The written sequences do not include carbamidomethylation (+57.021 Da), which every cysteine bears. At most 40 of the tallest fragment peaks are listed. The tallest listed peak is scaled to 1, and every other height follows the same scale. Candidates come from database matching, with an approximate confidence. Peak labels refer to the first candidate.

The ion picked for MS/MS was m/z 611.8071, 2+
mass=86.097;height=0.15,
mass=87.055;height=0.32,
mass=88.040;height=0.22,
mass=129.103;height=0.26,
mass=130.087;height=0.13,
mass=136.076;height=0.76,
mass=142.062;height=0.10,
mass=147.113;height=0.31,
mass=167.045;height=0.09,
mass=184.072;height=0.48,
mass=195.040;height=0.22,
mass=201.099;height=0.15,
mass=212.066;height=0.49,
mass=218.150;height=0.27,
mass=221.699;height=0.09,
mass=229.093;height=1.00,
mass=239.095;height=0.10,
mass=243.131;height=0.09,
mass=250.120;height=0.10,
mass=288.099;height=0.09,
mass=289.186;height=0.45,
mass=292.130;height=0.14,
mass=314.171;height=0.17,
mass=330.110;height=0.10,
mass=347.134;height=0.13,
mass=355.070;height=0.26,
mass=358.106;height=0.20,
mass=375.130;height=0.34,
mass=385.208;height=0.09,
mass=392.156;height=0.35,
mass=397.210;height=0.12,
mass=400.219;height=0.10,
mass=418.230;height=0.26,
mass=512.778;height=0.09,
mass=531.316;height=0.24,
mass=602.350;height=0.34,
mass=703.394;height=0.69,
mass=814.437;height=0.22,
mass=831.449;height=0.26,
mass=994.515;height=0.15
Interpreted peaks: 147.113: y1+ +K; 218.150: y2+ +A; 289.186: y3+ +A; 418.230: y4+ +E; 531.316: y5+ +L; 602.350: y6+ +A; 703.394: y7+ +T; 831.449: y8+ +Q; 994.515: y9+ +Y; 229.093: b2+ +NN; 392.156: b3+ +Y; 129.103: y1-H2O+; 130.087: y1-NH3+; 400.219: y4-H2O+; 814.437: y8-NH3+; 212.066: b2-NH3+; 375.130: b3-NH3+; 87.055: a1+; 201.099: a2+; 243.131: int. LE; 292.130: int. YQ; 314.171: int. ALE; 385.208: int. ALEA; 86.097: imm L/I; 136.076: imm Y
Candidate sequences:
1. NNYQTALEAAK [very strong]
Chemical formula: C52H83N15O19
Monoisotopic mass: 1221.5990 Da
Mass error: +0.6 ppm
Intensity explained: 76%
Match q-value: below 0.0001
Protein's organism: Streptococcus pneumoniae

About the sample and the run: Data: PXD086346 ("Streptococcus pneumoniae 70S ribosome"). The biological source of the sample is Streptococcus pneumoniae TIGR4. Conditions of this sample: strain: TIGR4; material: purified 70S ribosome; genotype: wild type; extract: in-gel trypsin digest, three gel slices. Protein cleavage by trypsin. Instrument: Q Exactive HF.